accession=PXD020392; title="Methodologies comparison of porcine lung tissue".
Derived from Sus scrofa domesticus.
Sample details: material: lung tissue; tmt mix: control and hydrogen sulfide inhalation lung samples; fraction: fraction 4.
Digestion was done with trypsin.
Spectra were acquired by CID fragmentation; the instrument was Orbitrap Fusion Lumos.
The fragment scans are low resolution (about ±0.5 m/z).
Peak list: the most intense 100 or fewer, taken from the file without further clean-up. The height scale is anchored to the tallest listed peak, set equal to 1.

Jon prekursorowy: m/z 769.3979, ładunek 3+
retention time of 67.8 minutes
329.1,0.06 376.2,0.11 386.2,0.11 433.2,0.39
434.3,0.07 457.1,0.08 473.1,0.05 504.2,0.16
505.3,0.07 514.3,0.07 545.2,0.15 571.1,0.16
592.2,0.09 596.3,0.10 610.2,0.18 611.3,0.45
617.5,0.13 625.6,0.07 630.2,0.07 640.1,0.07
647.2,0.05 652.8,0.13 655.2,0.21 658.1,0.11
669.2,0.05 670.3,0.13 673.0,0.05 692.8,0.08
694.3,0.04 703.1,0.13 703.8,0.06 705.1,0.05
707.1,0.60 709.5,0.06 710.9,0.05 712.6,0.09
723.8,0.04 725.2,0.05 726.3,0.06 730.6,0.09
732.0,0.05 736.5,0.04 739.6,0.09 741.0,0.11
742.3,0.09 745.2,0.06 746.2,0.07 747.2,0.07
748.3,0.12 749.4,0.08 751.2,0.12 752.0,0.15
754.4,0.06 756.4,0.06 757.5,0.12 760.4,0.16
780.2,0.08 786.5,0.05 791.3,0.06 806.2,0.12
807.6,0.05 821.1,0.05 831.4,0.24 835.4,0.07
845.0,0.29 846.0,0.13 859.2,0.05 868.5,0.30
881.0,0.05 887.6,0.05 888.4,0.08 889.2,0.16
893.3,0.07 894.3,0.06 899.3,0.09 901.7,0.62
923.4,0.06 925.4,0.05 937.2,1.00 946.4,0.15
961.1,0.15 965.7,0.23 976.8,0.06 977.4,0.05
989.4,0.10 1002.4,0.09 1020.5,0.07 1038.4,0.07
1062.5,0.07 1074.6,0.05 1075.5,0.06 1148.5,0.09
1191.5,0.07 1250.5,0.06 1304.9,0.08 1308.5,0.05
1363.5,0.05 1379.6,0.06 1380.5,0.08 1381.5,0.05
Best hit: [TMT6plex]-DLLVTGAYEITDQSGGAGGPR [0.99]
Calculated mass: 2305.1753 Da | Precursor error: -1.5 ppm | Matched intensity: 19% | Cleavages seen: 12 of 20 | Protein's organism: Sus scrofa | Order not fixed by the main ion series: D1-V4, T5-G6, D12-Q13, S14-G15, G19-R21
Matched peaks: 329.1 y3, 386.2 y4, 457.1 y5, 514.3 y6, 571.1 y7 or b3, 596.3 b9++, 640.1 y8-H2O, 652.8 b10++, 658.1 y8, 670.3 b4, 703.1 b11++, 739.6 y15++, 752.0 b12-H2O++, 868.5 y18++ or b14++, 899.3 b7, 961.1 b17++, 989.4 b18++, 1002.4 y11, 1062.5 b8, 1191.5 b9